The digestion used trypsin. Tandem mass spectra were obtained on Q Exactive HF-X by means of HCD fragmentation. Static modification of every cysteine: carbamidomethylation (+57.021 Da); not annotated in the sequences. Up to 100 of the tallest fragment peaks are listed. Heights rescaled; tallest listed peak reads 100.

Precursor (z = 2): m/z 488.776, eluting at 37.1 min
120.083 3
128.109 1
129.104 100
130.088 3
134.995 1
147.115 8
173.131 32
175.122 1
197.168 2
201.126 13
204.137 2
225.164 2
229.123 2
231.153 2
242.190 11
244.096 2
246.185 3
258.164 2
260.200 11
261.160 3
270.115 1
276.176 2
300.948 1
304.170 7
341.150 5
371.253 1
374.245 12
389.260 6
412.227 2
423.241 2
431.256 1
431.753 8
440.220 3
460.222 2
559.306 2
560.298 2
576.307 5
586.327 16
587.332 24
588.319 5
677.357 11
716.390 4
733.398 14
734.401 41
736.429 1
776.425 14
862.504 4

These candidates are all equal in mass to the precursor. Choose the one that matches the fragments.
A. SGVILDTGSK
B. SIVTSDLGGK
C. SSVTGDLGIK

Option B, SIVTSDLGGK.

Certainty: very strong
Matched peaks: 129.104 [y1-H2O] | 130.088 [y1-NH3] | 147.115 [y1] | 173.131 [a2] | 201.126 [b2] | 204.137 [y2] | 261.160 [y3] | 374.245 [y4] | 576.307 [y6] | 677.357 [y7] | 716.390 [b7] | 776.425 [y8]